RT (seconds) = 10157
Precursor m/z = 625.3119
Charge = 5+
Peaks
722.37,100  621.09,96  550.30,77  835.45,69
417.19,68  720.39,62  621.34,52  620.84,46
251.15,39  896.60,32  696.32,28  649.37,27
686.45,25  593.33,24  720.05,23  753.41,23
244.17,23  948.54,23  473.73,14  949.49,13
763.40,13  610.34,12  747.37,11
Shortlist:
  HLDGIC(cam)HIYVSQHADLDKAWNVAFNAK: 90%
Modifications: carbamidomethylation on C6
Molecular formula: C140H208N40O40S
Precursor error: +1.2 ppm
Matched intensity: 31%
Bond coverage: 8 of 26
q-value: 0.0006
From protein: Gamma-glutamyl phosphate reductase (proA, Q88DL4)
Protein positions: 227-253
Explained peaks:
251.15: b2
417.19: b7(2+)
473.73: b8(2+)
550.30: y5
649.37: y6
696.32: b6
763.40: y7
949.49: y8

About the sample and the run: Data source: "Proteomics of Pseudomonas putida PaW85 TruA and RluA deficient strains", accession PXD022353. The sample analysed here came from Pseudomonas putida KT2440. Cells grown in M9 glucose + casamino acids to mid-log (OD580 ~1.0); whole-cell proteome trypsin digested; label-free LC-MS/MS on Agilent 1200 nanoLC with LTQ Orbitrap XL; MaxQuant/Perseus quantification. Sample conditions: strain: PaW85 (KT2440 isogenic); material: whole cells; genotype: wild type; medium: M9 glucose + casamino acids; time: mid-log phase. Digestion protease: trypsin. Instrument for these spectra: LTQ Orbitrap XL.